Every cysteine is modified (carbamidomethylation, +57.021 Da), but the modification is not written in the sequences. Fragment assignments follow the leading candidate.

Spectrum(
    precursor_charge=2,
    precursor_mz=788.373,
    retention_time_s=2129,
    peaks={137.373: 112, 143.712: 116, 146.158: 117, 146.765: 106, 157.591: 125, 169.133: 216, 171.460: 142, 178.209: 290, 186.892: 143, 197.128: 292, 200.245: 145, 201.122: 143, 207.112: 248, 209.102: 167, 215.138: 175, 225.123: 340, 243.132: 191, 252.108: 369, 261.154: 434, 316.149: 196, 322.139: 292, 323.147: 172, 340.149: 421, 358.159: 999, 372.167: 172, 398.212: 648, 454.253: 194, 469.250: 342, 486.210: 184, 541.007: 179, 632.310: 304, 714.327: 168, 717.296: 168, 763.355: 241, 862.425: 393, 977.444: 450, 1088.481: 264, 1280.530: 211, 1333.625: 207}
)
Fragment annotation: 358.159: b3, 398.212: y3, 977.444: y8, 261.154: y2, 340.149: b3-H2O, 862.425: y7, 252.108: int. HN, 469.250: y4, 225.123: b2-H2O, 632.310: y5, 1088.481: y9-NH3, 763.355: y6, 1333.625: y11, 316.149: int. SDL, 243.132: b2, 486.210: int. YAHN, 215.138: a2, 372.167: int. YAH, 323.147: int. AHN, 714.327: b6, 209.102: int. AH
Peptide: (ac)-LSDLQDVMYAHNK
Chance of being right: 85%
Modified residues: acetylation on the N-terminus | Elemental formula: C68H106N18O23S | Monoisotopic mass: 1574.7399 Da | Share of listed intensity explained: 68% | Backbone bonds with an ion: 9 of 12 | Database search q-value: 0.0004 | Measured neutral mass: 1574.731 Da | Residues the ladder does not order: L1-S2, L4-Q5, N12-K13

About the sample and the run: Sampled organism(s): Flavobacterium johnsoniae UW101. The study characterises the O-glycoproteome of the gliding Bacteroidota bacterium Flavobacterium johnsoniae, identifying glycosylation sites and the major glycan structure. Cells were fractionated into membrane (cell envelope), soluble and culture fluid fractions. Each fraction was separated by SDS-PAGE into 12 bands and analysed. The sample: strain: UW101; material: soluble fraction; extract: SDS-PAGE gel bands, trypsin digest. Protein cleavage by trypsin. The experiment used Orbitrap Fusion Lumos as its mass spectrometer.